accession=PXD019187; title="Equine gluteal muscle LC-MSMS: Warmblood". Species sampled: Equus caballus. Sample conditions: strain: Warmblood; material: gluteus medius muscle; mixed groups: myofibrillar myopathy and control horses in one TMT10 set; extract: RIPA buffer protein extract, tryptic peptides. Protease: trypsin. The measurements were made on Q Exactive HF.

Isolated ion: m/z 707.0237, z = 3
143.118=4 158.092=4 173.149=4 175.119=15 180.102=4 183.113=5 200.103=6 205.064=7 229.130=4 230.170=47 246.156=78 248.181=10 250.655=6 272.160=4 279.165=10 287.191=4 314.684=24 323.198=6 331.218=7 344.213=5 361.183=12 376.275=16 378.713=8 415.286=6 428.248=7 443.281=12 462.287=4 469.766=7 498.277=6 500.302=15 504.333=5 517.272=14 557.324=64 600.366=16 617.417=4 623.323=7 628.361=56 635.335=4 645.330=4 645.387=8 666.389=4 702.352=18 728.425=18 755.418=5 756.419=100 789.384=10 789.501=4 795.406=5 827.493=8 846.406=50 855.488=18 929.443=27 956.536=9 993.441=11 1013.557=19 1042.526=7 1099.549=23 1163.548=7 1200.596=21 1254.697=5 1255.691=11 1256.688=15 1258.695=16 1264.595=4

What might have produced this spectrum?
(tmt)-GGVGGAQVTGLM(ox)GSGQGVDAR
Reliability: high

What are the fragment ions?
b_7 756.419 | y_2 246.156 | b_5 557.324 | b_6 628.361 | y_9 846.406 | cleaved tag 230.170 | y_10-CH4SO 929.443 | y_12-CH4SO 1099.549 | y_13-CH4SO 1200.596 | b_10 1013.557 | b_8 855.488 | y_7 702.352 | a_7 728.425 | a_6 600.366 | b_4 500.302 | y_1 175.119 | y_5 517.272 | y_3 361.183 | b_3 443.281 | y_10 993.441 | y_8 789.384 | b_9 956.536 | a_8 827.493 | y_12 1163.548 | M(ox)G internal 205.064 | y_11-CH4SO 1042.526 | AQ internal 200.103 | a_3 415.286 | b_2 344.213 | TGL internal 272.160 | b_1 287.191 | y_1-NH3 158.092 | y_2-NH3 229.130 | y_13 1264.595 | y_6 645.330

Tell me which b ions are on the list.
b1, b2, b3, b4, b5, b6, b7, b8, b9 and b10.

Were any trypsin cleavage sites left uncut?
Zero missed sites.

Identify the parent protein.
Immunoglobulin-like and fibronectin type III domain-containing protein 1 (A0A3Q2HDI2), residues 861 to 881; it is shared, with other genes numbering 1.

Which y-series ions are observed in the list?
y1, y2, y3, y5, y6, y7, y8, y9, y10, y12 and y13.